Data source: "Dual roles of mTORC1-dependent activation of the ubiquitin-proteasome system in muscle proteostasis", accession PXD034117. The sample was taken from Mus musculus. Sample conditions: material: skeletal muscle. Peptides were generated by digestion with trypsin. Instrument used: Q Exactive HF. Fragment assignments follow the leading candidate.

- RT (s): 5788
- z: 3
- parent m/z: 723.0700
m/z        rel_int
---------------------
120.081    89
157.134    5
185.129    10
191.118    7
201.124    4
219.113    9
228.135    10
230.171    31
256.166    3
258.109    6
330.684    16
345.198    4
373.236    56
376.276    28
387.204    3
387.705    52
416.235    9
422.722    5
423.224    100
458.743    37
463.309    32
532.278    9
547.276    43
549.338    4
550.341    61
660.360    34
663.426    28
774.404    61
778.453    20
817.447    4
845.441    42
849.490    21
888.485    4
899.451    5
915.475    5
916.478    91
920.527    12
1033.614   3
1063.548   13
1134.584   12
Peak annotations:
  376.276 y1 +K(tmt)
  463.309 y2 +S
  550.341 y3 +S
  663.426 y4 +I
  778.453 y5 +D
  849.490 y6 +A
  920.527 y7 +A
  1033.614 y8 +L
  345.198 b1 +(tmt)-D
  416.235 b2 +A
  547.276 b3 +M
  660.360 b4 +L
  774.404 b5 +N
  845.441 b6 +A
  916.478 b7 +A
  1063.548 b8 +F
  1134.584 b9 +A
  899.451 b7-NH3
  817.447 a6
  888.485 a7
  157.134 AL-CO internal
  185.129 AL internal
  191.118 AF-CO internal
  201.124 IS internal
  219.113 AF internal
  228.135 LN internal
  256.166 ALA internal
  258.109 AAD internal
  120.081 imm(F)
  230.171 cleaved tag
Proposed peptide: (tmt)-DAMLNAAFALAADISSK(tmt)
Posterior probability: 99%
Theoretical neutral mass: 2166.1760 Da
Precursor error: +5.6 ppm
Share of listed intensity explained: 71%
Bonds covered: 16 of 16
From protein: Delta(3,5)-Delta(2,4)-dienoyl-CoA isomerase, mitochondrial (Ech1, O35459)
Location: 250-266
Taxon: Mus musculus
Observed mass: 2166.188 Da